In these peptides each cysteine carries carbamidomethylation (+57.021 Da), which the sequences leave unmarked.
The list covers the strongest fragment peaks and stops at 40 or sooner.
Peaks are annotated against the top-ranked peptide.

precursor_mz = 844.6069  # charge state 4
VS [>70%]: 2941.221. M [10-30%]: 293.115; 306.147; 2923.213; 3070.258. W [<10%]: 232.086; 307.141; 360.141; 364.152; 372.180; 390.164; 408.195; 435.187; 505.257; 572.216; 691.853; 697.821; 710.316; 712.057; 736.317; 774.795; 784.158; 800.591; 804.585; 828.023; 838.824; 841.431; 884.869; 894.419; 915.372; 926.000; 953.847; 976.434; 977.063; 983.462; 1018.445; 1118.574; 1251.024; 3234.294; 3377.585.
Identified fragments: 894.419 is y7 | 697.821 is y11(2+) | 2941.221 is y23 | 3070.258 is y24 | 306.147 is b3 | 435.187 is b4 | 2923.213 is y23-H2O | 293.115 is internal YE | 360.141 is internal TEE | 364.152 is internal AYE | 390.164 is internal YEP | 572.216 is internal PTDEE
Interpretation: AAYEPTDEECEWKQDEEEELTEEMKEK (prob. 60%) or something unlisted (prob. 40%)
Observed mass: 3374.398 Da

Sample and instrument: Washes in PBS with protease inhibitors; SDS lysis, TCEP reduction, chloroacetamide alkylation, S-Trap trypsin digestion; nano-LC on Aurora C18 column, 70-min gradient; timsTOF Pro positive-mode DDA-PASEF. Conditions of this sample: extract: PBS wash with protease inhibitors. Cleaved with trypsin. Note that the instrument was timsTOF Pro.